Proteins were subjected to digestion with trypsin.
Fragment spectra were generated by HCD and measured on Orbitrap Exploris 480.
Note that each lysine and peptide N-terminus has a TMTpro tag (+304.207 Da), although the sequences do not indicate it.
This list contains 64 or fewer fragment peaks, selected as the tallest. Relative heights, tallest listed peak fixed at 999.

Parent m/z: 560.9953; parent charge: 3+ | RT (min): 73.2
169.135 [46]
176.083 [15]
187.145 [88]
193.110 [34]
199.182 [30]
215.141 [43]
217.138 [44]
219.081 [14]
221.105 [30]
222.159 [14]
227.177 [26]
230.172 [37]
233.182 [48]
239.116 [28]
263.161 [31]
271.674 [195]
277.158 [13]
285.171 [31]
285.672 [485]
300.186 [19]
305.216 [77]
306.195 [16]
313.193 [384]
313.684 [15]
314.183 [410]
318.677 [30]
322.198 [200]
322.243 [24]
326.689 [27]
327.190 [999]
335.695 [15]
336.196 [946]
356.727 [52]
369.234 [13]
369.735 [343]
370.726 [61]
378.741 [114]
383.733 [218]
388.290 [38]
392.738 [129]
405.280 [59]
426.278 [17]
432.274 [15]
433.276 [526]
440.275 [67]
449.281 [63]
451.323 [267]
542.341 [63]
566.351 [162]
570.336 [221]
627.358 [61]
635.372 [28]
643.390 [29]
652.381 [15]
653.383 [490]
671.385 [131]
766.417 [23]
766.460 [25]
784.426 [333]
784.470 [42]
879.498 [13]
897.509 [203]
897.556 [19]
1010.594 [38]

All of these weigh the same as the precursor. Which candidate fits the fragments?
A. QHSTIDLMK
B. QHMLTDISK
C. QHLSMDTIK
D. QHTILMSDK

Chosen: D (QHTILMSDK).

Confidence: confident, 99%
Labelled peaks: int. TI-CO 187.145, int. IL-CO 199.182, int. TI 215.141, int. MS 219.081, int. HT-H2O 221.105, int. IL 227.177, int. HT 239.116, b2-NH3^2 277.158, b2^2 285.672, intact tag 305.216, b3^2 336.196, b4-H2O^2 383.733, b4^2 392.738, a1 405.280, b1 433.276, b5-H2O^2 440.275, b5^2 449.281, y1 451.323, a2 542.341, y2 566.351, b2 570.336, y3-H2O 635.372, a3 643.390, y3 653.383, b3 671.385, y4-H2O 766.417, b4-H2O 766.460, y4 784.426, b4 784.470, y5-H2O 879.498, y5 897.509, b5 897.556, y6 1010.594